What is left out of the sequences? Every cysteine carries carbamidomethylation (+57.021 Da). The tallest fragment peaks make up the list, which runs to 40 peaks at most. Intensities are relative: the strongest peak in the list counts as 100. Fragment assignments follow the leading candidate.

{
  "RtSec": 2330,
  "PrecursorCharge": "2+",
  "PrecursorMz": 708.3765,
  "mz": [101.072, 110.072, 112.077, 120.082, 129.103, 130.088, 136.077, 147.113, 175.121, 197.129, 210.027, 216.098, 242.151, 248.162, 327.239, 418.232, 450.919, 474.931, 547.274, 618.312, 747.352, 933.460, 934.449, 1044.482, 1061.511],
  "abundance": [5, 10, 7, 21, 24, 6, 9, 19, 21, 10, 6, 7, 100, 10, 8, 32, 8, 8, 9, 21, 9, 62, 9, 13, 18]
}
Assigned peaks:
147.113,y1 +K
418.232,y3 +K(fo)D
547.274,y4 +E
618.312,y5 +A
747.352,y6 +E
933.460,y8 +SV
1061.511,y9 +Q
242.151,b3 +AGL
129.103,y1-H2O
130.088,y1-NH3
1044.482,y9-NH3
101.072,a2
216.098,QS internal
Peptide matches:
#1 AGLLQSVEAEK(fo)DK | 0.90
Molecular formula: C60H102N16O23 | Mass error: +5.7 ppm | Explained intensity: 72% | Species: Homo sapiens | Neutral mass: 1414.738 Da

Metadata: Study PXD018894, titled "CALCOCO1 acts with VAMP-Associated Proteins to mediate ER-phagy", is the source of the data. Sample origin: Homo sapiens. Conditions of this sample: strain: Flp-In T-REx HEK293; material: cell lysate; genotype: stable expression of EGFP-CALCOCO1; treatment: bait: EGFP-CALCOCO1; extract: GFP immunoprecipitate. Digested with trypsin. Spectra were recorded on Q Exactive using HCD fragmentation.